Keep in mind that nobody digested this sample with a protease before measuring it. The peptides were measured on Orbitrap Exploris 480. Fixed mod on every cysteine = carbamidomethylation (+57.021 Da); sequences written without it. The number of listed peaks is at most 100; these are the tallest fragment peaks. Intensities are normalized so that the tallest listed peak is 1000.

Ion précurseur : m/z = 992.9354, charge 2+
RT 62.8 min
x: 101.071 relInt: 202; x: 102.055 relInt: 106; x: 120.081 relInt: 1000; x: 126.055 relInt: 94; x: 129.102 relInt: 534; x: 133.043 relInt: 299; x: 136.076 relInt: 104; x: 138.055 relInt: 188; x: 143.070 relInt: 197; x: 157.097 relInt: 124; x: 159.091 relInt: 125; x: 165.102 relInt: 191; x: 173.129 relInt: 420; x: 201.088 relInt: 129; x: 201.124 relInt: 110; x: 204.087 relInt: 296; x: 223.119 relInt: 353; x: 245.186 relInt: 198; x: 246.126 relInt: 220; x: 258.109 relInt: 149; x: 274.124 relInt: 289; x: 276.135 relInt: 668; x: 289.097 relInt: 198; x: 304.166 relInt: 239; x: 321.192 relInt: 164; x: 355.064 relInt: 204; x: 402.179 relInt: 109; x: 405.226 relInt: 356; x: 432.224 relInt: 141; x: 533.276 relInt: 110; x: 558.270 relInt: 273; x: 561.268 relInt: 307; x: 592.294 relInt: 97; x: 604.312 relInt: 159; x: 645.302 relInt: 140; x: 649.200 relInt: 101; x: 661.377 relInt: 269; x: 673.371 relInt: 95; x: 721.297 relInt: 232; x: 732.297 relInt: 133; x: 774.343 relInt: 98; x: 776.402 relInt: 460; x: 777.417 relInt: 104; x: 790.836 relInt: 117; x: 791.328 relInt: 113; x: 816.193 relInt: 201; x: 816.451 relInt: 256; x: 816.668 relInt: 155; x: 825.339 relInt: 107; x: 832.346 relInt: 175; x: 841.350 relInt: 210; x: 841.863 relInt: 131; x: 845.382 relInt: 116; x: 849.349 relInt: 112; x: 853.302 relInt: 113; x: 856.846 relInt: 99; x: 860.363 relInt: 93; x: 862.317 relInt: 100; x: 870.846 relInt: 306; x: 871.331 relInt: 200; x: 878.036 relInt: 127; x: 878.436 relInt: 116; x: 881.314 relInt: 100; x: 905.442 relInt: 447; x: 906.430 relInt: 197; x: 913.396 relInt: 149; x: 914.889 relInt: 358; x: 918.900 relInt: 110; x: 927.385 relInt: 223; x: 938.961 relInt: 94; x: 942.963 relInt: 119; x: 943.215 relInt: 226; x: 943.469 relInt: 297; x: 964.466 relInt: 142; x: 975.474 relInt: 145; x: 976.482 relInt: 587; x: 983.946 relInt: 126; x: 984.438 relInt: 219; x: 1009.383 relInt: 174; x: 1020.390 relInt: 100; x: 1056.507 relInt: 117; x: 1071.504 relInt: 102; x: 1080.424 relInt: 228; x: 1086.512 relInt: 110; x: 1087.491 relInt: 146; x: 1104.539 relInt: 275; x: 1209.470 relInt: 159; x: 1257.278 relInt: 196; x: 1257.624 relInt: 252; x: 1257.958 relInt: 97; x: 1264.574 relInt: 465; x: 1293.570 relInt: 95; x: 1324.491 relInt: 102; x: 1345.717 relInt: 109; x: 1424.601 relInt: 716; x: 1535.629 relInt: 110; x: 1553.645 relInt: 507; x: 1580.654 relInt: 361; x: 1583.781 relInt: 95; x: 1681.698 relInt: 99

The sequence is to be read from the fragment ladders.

With m/z 992.9354 and charge 2+, the precursor has a neutral mass of 1983.856 Da.

The y series is read from the C-terminus and starts from water plus a proton (19.018):
y2 245.186: +226.168 = perhaps L/I + L/I
y(n) 533.276: +288.090 = a gap that may be C(+57.02) + Q (this step gives no order)
y(n) 661.377: +128.101 = K
y(n) 776.402: +115.025 = D
y(n) 905.442: +129.040 = E
y(n) 976.482: +71.040 = A
y(n) 1104.539: +128.057 = Q
y(n) 1264.574: +160.035 = C(+57.02)
y(n) 1424.601: +160.027 = C(+57.02)
y(n) 1553.645: +129.044 = E
y(n) 1681.698: +128.053 = Q
End of the y ladder to MH+: 303.17 = a gap that may be F + R (this step gives no order)

With a proton (1.007) as the starting point, the b ladder from the N-terminus reads:
b(n) 157.097: +156.090 = a gap that may be R, or G + V (this step gives no order)
b(n) 304.166: +147.069 = F
b(n) 432.224: +128.058 = Q
b(n) 561.268: +129.044 = E
b(n) 721.297: +160.029 = C(+57.02)
b(n) 1009.383: +288.086 = a gap that may be C(+57.02) + Q (this step gives no order)
b(n) 1080.424: +71.041 = A
b(n) 1209.470: +129.046 = E
b(n) 1324.491: +115.021 = D
b(n) 1580.654: +256.163 = a gap that may be K + Q (this step gives no order)
Delta mass, final b ion to full peptide (MH+ minus water): 386.20 = a stretch that the mass alone does not identify

Between the cleavages of b 1580.654 and y 533.276, by the precursor mass: 128.06 = a gap that may be Q, or A + G (this step gives no order)
Between the cleavages of b 1580.654 and y 245.186, by the precursor mass: 160.03 = C(+57.02)

These singly charged ions give only part of the sequence: <gap 156.090>FQECCQAEDK<gap 128.06>C<gap 226.168>.

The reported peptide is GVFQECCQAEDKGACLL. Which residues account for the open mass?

GV accounts for the 156.090 gap (calc. 156.090).
GA accounts for the 128.06 gap (calc. 128.059).
LL accounts for the 226.168 gap (calc. 226.168).
Whole peptide: calculated 1983.849 Da, measured 1983.856.

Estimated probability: 0.99
Fragment annotation: 101.071 imm(Q) | 102.055 imm(E) | 120.081 imm(F) | 129.102 a2 | 133.043 imm(C(cam)) | 157.097 b2 | 201.088 internal-AE | 245.186 y2 | 246.126 internal-CL-CO | 258.109 internal-QE | 274.124 internal-CL | 276.135 internal-FQ | 289.097 internal-CQ | 304.166 b3 | 402.179 internal-GACL | 432.224 b4 | 533.276 y5 | 561.268 b5 | 661.377 y6 | 721.297 b6 | 776.402 y7 | 790.836 b14²⁺ | 832.346 y14-H2O²⁺ | 841.350 y14²⁺ | 870.846 b15²⁺ | 905.442 y8 | 914.889 y15²⁺ | 927.385 b16²⁺ | 976.482 y9 | 1009.383 b8 | 1080.424 b9 | 1104.539 y10 | 1209.470 b10 | 1264.574 y11 | 1324.491 b11 | 1424.601 y12 | 1535.629 y13-H2O | 1553.645 y13 | 1580.654 b14 | 1681.698 y14